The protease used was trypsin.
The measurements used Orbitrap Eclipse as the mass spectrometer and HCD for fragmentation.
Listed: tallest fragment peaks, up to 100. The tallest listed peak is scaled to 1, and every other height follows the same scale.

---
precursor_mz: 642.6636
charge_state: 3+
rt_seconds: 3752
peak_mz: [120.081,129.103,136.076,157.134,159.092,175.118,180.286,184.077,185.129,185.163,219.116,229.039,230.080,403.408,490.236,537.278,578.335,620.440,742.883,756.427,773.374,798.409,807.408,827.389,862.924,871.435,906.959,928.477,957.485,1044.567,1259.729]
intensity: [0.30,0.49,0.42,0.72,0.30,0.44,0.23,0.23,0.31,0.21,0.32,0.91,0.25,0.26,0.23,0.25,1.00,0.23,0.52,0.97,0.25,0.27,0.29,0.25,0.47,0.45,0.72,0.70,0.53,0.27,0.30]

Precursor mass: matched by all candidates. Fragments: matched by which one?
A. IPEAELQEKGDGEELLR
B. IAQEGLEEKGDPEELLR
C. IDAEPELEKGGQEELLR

B

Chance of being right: 0.99
Fragment ions:
  157.134 a2
  175.118 y1
  185.129 b2
  742.883 y13 2+
  756.427 y6
  798.409 y14-H2O 2+
  807.408 y14 2+
  862.924 y15-NH3 2+
  906.959 y16 2+
  928.477 y8